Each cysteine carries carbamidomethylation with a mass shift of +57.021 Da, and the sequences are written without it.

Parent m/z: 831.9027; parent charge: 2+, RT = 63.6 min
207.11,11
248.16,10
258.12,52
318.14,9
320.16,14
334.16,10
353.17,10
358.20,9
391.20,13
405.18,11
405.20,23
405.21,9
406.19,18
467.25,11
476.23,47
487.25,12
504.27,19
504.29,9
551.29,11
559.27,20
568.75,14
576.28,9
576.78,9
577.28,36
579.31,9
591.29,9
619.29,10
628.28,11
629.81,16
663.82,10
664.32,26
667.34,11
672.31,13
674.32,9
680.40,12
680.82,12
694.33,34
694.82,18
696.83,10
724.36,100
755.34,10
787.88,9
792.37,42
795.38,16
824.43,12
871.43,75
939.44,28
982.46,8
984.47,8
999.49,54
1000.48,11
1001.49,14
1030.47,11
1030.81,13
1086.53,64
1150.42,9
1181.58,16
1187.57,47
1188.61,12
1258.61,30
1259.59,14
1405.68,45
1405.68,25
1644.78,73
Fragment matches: y2+ at 248.16, b2+ at 258.12, internal FAT at 320.16, internal WF at 334.16, y3-H2O+ at 358.20, b3+ at 405.20, b4+ at 476.23, y4-NH3+ at 487.25, y4+ at 504.27, b5-H2O+ at 559.27, b5+ at 577.28, y11++ at 629.81, b6+ at 664.32, y5+ at 667.34, y12-H2O++ at 694.33, y12-NH3++ at 694.82, y6+ at 724.36, y13-NH3++ at 787.88, b7+ at 792.37, y7+ at 871.43, b8+ at 939.44, y8-NH3+ at 982.46, y8+ at 999.49, y9+ at 1086.53, y10+ at 1187.57, y11+ at 1258.61, y12+ at 1405.68
Possible sequences:
1. AWFATSQFGYQQTK - near certain
Mods: none; Elemental formula: C78H107N19O22; Precursor error: +4.2 ppm; Matched intensity: 64%; Bonds covered: 10 of 13; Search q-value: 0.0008; Measured neutral mass: 1661.791 Da; Peptide ends: one end was not made by the enzyme; Order taken from the database: A1-W2, T13-K14

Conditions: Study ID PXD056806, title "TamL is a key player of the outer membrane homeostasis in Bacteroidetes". Sample species: Flavobacterium johnsoniae. Sample conditions: medium: CYE medium. Proteolysis was carried out with trypsin. The instrument used was timsTOF Pro.